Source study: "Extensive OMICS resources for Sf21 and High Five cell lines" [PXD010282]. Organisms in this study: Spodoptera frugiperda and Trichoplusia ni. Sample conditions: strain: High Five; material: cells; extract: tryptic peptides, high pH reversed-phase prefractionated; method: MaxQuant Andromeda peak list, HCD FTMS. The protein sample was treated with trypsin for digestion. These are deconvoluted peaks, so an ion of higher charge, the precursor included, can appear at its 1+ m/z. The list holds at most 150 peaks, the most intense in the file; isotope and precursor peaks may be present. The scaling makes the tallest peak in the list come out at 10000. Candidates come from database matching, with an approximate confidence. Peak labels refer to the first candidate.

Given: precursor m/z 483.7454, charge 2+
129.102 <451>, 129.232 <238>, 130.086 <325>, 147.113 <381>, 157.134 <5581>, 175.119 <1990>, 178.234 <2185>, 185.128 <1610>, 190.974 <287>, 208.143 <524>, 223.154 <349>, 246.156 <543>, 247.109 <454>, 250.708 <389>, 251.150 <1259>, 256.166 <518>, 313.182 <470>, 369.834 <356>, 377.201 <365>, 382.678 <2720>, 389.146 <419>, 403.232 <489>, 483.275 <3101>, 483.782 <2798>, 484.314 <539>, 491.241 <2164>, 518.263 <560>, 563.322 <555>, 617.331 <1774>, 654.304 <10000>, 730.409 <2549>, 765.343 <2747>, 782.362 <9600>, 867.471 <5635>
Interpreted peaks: 175.12 = y1 +R, 246.16 = y2 +A, 377.20 = y3 +M, 491.24 = y4 +N, 654.30 = y5 +Y, 782.36 = y6 +Q, 185.13 = b2 +AL, 765.34 = y6-17, 157.13 = a2
Best hit: ALQYNMAR
Chance of being right: 99%
Other contenders: none found
Molecular formula: C41H67N13O12S
Theoretical neutral mass: 965.4753 Da
Error: +1.0 ppm
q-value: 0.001
Protein: Dymeclin (LOC113504330, A0A7E5WPX8)